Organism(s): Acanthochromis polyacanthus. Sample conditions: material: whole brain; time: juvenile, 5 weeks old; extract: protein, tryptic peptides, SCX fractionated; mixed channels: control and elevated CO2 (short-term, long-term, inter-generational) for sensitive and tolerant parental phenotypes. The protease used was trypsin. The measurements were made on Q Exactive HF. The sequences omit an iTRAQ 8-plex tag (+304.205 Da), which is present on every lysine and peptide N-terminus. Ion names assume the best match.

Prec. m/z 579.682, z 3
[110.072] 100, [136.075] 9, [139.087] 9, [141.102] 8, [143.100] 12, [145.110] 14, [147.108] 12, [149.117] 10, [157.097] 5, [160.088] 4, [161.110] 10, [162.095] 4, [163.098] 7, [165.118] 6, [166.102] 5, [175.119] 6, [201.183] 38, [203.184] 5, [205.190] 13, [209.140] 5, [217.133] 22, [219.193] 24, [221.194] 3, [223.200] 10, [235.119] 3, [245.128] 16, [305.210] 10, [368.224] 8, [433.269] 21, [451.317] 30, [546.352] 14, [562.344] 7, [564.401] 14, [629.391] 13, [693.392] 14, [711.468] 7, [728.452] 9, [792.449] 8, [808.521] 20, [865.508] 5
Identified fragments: 451.317 (y(1) +K) | 564.401 (y(2) +I) | 711.468 (y(3) +F) | 808.521 (y(4) +P) | 433.269 (b(1) +Q) | 546.352 (b(2) +L) | 693.392 (b(3) +M[Oxidation]) | 792.449 (b(4) +V) | 629.391 (b(3)-64) | 217.133 (int PF-28) | 235.119 (int HP) | 245.128 (int PF) | 110.072 (immonium H) | 305.210 (cleaved tag)
Possible identities:
#1 QLM[Oxidation]VHPFIK	99%
Calculated monoisotopic mass: 1736.0269 Da; Backbone bonds with an ion: 8 of 8; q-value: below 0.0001; From protein: Dual specificity mitogen-activated protein kinase kinase 1 (A0A3Q1ERL9); Residues: 356-364; Protein's organism: Acanthochromis polyacanthus; Residues whose order the peaks leave open: none